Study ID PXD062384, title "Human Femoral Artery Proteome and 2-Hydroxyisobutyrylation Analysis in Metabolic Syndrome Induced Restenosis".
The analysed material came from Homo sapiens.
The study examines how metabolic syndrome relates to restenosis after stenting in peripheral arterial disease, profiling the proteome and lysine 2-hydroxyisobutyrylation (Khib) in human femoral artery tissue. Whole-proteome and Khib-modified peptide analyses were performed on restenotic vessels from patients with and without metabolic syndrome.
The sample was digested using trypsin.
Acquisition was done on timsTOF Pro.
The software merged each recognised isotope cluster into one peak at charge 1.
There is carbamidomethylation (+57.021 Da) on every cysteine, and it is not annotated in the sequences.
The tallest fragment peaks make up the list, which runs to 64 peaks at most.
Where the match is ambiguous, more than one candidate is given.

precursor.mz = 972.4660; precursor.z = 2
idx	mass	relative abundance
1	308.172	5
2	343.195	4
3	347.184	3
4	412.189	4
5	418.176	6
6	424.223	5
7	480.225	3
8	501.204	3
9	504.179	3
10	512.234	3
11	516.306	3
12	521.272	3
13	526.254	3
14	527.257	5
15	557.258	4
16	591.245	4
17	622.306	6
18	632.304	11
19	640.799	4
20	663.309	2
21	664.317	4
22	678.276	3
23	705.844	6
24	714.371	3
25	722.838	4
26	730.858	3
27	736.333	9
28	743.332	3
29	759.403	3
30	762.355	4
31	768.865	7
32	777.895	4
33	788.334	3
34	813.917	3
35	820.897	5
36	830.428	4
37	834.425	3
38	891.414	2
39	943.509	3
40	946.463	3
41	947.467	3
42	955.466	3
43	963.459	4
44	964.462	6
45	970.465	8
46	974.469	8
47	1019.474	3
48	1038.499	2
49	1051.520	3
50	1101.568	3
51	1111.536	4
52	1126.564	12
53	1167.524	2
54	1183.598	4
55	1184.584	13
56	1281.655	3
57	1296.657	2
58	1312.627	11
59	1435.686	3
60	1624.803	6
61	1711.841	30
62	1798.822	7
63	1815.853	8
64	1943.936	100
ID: TMSAQIEGGVHGLHSYEK
Conf.: 0.99
Modified residues: none | Calculated monoisotopic mass: 1942.9207 Da | Error: -1.7 ppm | Organism: Homo sapiens | Measured neutral mass: 1942.917 Da | Stretches of unproven order: T1-M2, A4-I6, G9-V10, G12-L13, S15-K18
Fragment ions: 526.254 -> y4; 663.309 -> y5; 970.465 -> y8; 1126.564 -> y10; 1183.598 -> y11; 1312.627 -> y12; 1624.803 -> y15; 1711.841 -> y16; 632.304 -> b6; 974.469 -> b10; 1111.536 -> b11; 1051.520 -> y9-H2O; 768.865 -> y14-NH3^2; 501.204 -> b5-H2O; 743.332 -> b7-H2O; 946.463 -> a10; 963.459 -> precursor-H2O^2; 1943.936 -> precursor; 308.172 -> int HGL; 418.176 -> int MSAQ; 947.467 -> a10 iso1